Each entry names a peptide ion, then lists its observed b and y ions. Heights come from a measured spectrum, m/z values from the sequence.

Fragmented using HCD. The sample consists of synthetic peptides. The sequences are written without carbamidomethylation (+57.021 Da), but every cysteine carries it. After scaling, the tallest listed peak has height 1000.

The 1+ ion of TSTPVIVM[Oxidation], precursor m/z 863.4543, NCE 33
(166.053, 970) y1
(189.087, 30) b2
(265.122, 1000) y2
(290.135, 90) b3
(378.206, 500) y3
(387.187, 80) b4
(477.274, 30) y4
(486.256, 490) b5
(574.327, 990) y5
(599.340, 150) b6
(675.375, 100) y6

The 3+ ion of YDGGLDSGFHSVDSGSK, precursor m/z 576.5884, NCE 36
(147.113, 370) y1
(234.145, 300) y2
(279.098, 510) b2
(291.166, 230) y3
(336.119, 60) b3
(378.198, 1000) y4
(393.140, 30) b4
(408.696, 330) y8^2+
(482.230, 90) y9^2+
(493.225, 390) y5
(510.741, 100) y10^2+
(554.257, 430) y11^2+
(592.294, 270) y6
(611.770, 310) y12^2+
(668.312, 110) y13^2+
(679.326, 880) y7
(696.823, 90) y14^2+
(725.334, 230) y15^2+
(782.847, 70) y16^2+
(816.385, 570) y8
(963.453, 120) y9
(1020.474, 230) y10
(1107.506, 230) y11
(1222.533, 210) y12

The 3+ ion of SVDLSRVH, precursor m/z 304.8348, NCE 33
(156.077, 540) y1
(187.108, 80) b2
(249.643, 50) y4^2+
(255.145, 90) y2
(306.185, 100) y5^2+
(363.698, 30) y6^2+
(411.246, 80) y3
(498.278, 1000) y4
(611.362, 150) y5
(726.389, 150) y6

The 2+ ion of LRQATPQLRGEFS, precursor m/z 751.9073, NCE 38
(253.118, 288) y2
(270.192, 610) b2
(398.251, 153) b3
(532.820, 271) b9^2+
(570.336, 712) b5
(625.852, 508) b11^2+
(695.365, 136) y12^2+
(795.447, 475) b7
(933.479, 1000) y8
(1034.526, 339) y9
(1105.564, 424) y10
(1233.622, 576) y11

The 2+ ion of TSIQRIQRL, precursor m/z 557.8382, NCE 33
(189.087, 428) b2
(416.262, 428) y3
(492.291, 1000) b8^2+
(507.314, 143) y8^2+
(529.346, 428) y4
(586.331, 286) b5
(699.415, 143) b6
(827.473, 428) b7

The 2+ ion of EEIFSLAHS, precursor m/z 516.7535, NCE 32
(243.109, 22) y2
(259.092, 663) b2
(314.146, 34) y3
(387.711, 101) y7^2+
(427.230, 1000) y4
(514.262, 45) y5
(661.330, 45) y6
(774.414, 730) y7
(903.457, 45) y8

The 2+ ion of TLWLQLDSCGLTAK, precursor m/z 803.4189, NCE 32
(147.113, 388) y1
(215.139, 571) b2
(218.150, 122) y2
(319.198, 408) y3
(401.218, 796) b3
(489.303, 163) y5
(514.302, 265) b4
(649.334, 143) y6
(736.366, 633) y7
(755.445, 61) b6
(851.393, 877) y8
(964.477, 1000) y9
(1092.535, 918) y10
(1205.620, 796) y11
(1391.699, 265) y12

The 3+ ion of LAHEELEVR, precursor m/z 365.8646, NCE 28
(175.119, 310) y1
(185.128, 10) b2
(226.119, 10) b4^2+
(258.661, 30) y4^2+
(274.187, 1000) y2
(290.640, 80) b5^2+
(322.187, 170) b3
(403.230, 940) y3
(451.230, 170) b4
(456.233, 510) y7^2+
(491.751, 790) y8^2+
(516.314, 270) y4
(580.273, 570) b5
(645.357, 190) y5
(693.357, 90) b6
(774.399, 520) y6

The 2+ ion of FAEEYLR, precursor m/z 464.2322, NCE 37
(175.119, 570) y1
(219.113, 280) b2
(288.203, 150) y2
(348.155, 20) b3
(451.266, 460) y3
(580.309, 520) y4
(709.352, 1000) y5
(780.389, 900) y6

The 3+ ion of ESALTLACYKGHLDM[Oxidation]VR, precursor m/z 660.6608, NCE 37
(175.119, 358) y1
(217.082, 189) b2
(274.187, 76) y2
(288.119, 396) b3
(393.700, 94) y6^2+
(421.223, 302) y3
(422.211, 76) y7^2+
(486.258, 302) y8^2+
(536.250, 226) y4
(567.790, 302) y9^2+
(647.805, 472) y10^2+
(649.334, 302) y5
(683.324, 849) y11^2+
(739.866, 396) y12^2+
(786.393, 302) y6
(790.390, 642) y13^2+
(843.414, 1000) y7
(846.932, 208) y14^2+
(882.450, 57) y15^2+
(971.509, 396) y8
(1134.572, 226) y9
(1294.603, 151) y10
(1365.640, 151) y11

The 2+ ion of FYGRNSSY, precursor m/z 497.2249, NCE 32
(182.081, 240) y1
(269.113, 50) y2
(311.139, 40) b2
(524.262, 20) b4
(626.289, 10) y5
(638.305, 20) b5
(683.311, 1000) y6
(725.337, 50) b6
(812.369, 90) b7
(846.374, 510) y7